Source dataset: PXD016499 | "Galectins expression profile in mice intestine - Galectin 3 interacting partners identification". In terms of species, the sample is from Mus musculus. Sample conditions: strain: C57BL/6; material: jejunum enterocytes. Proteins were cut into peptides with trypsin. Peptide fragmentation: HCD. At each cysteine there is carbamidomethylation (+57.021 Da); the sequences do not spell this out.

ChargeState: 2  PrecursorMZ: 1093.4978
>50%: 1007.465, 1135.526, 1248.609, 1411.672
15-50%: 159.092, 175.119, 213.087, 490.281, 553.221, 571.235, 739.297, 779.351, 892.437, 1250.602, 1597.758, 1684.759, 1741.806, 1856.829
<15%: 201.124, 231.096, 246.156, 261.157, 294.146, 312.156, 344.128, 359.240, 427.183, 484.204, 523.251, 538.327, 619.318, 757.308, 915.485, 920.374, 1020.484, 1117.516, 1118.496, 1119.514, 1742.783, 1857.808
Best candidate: ETVN(deam)GSWYIQDLCEMLAR
Reliability: 98%
Other contenders: none found
PTMs: deamidation on N4; Calculated mass: 2184.9820 Da; Precursor error: -0.4 ppm; Intensity explained: 80%; Backbone bonds with an ion: 15 of 17; Source protein: Caspase-6 (Casp6, O08738); Position in protein: 203-220; Taxon: Mus musculus; Observed mass: 2184.981 Da; Order not fixed by the main ion series: E1-T2, G5-S6
Ion assignments: 159.09 [imm(W)], 175.12 [y1], 201.12 [int(TV)], 213.09 [b2-H2O], 231.10 [b2], 246.16 [y2], 312.16 [b3-H2O], 359.24 [y3], 427.18 [b4-H2O], 484.20 [b5-H2O], 490.28 [y4], 571.24 [b6-H2O], 619.32 [y5], 757.31 [b7-H2O], 779.35 [y6], 892.44 [y7], 920.37 [b8-H2O], 1007.47 [y8], 1117.52 [y9-H2O], 1118.50 [y9-NH3], 1135.53 [y9], 1248.61 [y10], 1411.67 [y11], 1597.76 [y12], 1741.81 [y14], 1856.83 [y15]